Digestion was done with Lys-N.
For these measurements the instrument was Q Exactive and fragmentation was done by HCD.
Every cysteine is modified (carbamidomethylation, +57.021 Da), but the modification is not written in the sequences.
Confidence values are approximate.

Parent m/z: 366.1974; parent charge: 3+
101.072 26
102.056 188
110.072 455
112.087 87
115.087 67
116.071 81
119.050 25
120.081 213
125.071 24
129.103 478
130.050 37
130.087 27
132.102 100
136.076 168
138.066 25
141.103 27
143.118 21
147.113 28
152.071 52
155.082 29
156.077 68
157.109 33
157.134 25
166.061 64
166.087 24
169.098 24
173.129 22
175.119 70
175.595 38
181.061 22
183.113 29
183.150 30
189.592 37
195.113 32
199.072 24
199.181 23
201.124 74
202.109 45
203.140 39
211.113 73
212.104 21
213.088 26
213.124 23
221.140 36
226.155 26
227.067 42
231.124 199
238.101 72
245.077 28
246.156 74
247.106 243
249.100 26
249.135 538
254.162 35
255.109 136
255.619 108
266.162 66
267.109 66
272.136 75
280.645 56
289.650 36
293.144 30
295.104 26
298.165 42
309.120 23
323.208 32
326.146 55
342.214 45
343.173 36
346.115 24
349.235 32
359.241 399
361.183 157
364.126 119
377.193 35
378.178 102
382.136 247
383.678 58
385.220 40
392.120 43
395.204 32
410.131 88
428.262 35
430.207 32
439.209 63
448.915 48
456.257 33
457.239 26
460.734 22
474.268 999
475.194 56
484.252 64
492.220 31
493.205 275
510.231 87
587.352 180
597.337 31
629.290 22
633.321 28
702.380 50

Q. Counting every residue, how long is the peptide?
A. Residue count: 9.

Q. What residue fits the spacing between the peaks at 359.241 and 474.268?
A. They sit 115.027 apart, and that matches aspartate (D) (residue mass 115.027).

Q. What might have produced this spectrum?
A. KHEDLDRAI 99%

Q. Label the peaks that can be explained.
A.
102.056: Imm-E
110.072: Imm-H
112.087: Imm-R-17
125.071: b2-17(2+)
132.102: y1
189.592: b3-17(2+)
203.140: y2
227.067: int ED-18
245.077: int ED
247.106: b4-17(2+)
249.100: int HE-18
249.135: b2-17
255.619: b4(2+)
266.162: b2
267.109: int HE
272.136: int DR
342.214: y3-17
343.173: int DRA
359.241: y3
364.126: int HED-18
377.193: b3-18
378.178: b3-17
382.136: int HED
385.220: int LDR
395.204: b3
439.209: b7-17(2+)
456.257: y4-18
457.239: y4-17
474.268: y4
492.220: b4-18
493.205: b4-17
510.231: b4
587.352: y5
702.380: y6

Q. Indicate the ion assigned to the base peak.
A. m/z 474.268 is y4: the last 4 residues (DRAI), charge 1+.

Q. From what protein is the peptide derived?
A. SH3 domain-containing protein (BOX15_Mlig018154g1, A0A267GU25), residues 1432 to 1440; it is shared, with other genes numbering 3.

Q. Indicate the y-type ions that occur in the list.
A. y1, y2, y3, y4, y5 and y6.